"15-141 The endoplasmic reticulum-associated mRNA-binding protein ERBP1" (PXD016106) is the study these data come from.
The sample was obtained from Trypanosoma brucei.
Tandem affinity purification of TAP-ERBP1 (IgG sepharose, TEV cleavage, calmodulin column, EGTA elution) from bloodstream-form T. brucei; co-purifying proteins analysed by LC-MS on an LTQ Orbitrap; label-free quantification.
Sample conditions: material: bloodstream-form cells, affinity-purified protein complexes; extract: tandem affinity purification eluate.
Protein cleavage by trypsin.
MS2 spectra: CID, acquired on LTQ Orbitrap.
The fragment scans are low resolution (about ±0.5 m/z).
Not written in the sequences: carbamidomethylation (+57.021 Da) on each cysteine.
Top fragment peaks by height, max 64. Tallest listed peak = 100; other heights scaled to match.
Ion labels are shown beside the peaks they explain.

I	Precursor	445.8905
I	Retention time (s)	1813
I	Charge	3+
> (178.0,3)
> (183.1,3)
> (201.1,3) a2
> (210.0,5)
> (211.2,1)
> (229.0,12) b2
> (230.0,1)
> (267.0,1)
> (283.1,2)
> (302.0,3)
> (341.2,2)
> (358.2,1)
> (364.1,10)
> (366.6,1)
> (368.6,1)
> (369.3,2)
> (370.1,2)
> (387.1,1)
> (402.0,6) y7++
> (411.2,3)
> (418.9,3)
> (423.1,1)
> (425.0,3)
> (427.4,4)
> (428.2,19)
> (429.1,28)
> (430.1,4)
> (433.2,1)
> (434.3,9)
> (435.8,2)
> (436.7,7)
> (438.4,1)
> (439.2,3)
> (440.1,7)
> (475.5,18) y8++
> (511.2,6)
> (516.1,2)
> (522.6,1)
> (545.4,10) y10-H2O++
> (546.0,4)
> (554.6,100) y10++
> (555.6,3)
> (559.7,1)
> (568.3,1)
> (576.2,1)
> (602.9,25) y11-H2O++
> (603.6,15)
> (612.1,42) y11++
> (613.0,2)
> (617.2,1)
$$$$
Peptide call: IDSAM(+15.99)AELEKGR (secure, 99%)
Modifications: oxidation on M5
Mass error: -0.3 ppm
Intensity explained: 56%
Cleavages seen: 4 of 11
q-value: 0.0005
Order not shown by the fragments: S3-A4, A6-R12